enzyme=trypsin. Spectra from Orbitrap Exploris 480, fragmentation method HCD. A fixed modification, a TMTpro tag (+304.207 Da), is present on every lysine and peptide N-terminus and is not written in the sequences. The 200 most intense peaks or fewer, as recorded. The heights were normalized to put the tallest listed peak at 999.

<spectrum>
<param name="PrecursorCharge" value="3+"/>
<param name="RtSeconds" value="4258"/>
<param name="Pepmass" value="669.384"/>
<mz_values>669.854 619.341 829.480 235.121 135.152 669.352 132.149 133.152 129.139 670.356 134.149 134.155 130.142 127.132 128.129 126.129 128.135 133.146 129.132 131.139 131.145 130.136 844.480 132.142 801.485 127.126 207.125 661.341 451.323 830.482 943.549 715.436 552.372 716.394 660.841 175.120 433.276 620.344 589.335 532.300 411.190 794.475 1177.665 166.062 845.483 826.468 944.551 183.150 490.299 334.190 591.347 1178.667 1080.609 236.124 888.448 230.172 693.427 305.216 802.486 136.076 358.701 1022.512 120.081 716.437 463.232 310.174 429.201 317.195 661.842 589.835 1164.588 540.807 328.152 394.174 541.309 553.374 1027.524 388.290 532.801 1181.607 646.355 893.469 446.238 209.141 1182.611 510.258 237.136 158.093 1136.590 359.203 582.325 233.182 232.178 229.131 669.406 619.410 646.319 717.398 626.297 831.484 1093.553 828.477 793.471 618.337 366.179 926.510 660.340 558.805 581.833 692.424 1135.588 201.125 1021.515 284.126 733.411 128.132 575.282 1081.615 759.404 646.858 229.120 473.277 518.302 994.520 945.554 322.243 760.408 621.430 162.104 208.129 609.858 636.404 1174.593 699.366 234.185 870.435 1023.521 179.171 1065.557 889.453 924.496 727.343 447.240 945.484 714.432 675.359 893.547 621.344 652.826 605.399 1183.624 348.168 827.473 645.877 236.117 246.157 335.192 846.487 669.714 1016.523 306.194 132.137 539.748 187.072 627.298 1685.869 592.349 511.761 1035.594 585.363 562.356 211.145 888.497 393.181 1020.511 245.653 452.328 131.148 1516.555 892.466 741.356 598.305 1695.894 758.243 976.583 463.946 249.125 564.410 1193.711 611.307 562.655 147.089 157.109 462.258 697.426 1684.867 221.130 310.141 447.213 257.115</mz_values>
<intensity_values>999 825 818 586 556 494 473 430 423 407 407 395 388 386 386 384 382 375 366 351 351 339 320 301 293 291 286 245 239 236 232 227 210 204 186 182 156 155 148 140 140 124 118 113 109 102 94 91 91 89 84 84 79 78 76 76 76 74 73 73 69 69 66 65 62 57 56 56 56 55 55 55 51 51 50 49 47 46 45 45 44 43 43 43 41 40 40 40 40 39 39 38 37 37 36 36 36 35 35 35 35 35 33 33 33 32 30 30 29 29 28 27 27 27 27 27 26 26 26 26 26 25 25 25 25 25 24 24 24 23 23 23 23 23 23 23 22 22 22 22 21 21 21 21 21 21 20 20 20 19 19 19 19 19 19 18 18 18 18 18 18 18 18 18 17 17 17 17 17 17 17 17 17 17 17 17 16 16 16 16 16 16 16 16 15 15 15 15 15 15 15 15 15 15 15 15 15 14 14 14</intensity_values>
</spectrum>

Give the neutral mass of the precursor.
Result 2005.130 Da; calc: (m/z − 1.00728) × 3.

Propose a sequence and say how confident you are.
  QGEPIPHVEYTK (99%)

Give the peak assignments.
126.129: reporter, 127.126: reporter, 127.132: reporter, 128.129: reporter, 128.132: reporter, 128.135: reporter, 129.132: reporter, 129.139: reporter, 130.136: reporter, 130.142: reporter, 131.139: reporter, 131.145: reporter, 131.148: reporter, 132.137: reporter, 132.142: reporter, 132.149: reporter, 133.146: reporter, 133.152: reporter, 134.149: reporter, 134.155: reporter, 135.152: reporter, 136.076: imm(Y), 183.150: int PI-CO, 187.072: int GE, 201.125: int VE-CO, 207.125: int PH-CO, 208.129: int PH-CO 13C, 209.141: int HV-CO, 211.145: int PI, 229.120: int VE, 235.121: int PH, 236.124: int PH 13C, 237.136: int HV, 284.126: int GEP, 305.216: intact tag, 334.190: int PHV, 335.192: int PHV 13C, 348.168: int HVE-H2O, 366.179: int HVE, 433.276: b1, 451.323: y1, 452.328: y1 13C, 463.232: int PHVE, 490.299: b2, 532.300: b7++, 532.801: b7++ 13C, 540.807: y6++, 541.309: y6++ 13C, 552.372: y2, 553.374: y2 13C, 581.833: b8++, 589.335: y7++, 589.835: y7++ 13C, 591.347: a3, 592.349: a3 13C, 619.341: b3, 620.344: b3 13C, 621.344: b3 13C2, 626.297: int PHVEY, 627.298: int PHVEY 13C, 645.877: y8++, 646.355: b9++, 646.858: b9++ 13C, 697.426: y3-H2O, 699.366: b4-NH3, 715.436: y3, 716.394: b4, 716.437: y3 13C, 717.398: b4 13C, 727.343: int PHVEYT, 801.485: a5, 802.486: a5 13C, 826.468: y4-H2O, 827.473: y4-H2O 13C, 829.480: b5, 830.482: b5 13C, 831.484: b5 13C2, 844.480: y4, 845.483: y4 13C, 846.487: y4 13C2, 943.549: y5, 944.551: y5 13C, 945.554: y5 13C2, 1080.609: y6, 1081.615: y6 13C, 1177.665: y7, 1178.667: y7 13C

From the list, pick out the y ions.
y1, y2, y3, y4, y5, y6, y7 and y8.

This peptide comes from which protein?
Tyrosine 3-monooxygenase (Th, P24529), residues 216 to 227.

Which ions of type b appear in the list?
b1, b2, b3, b4, b5, b7, b8 and b9.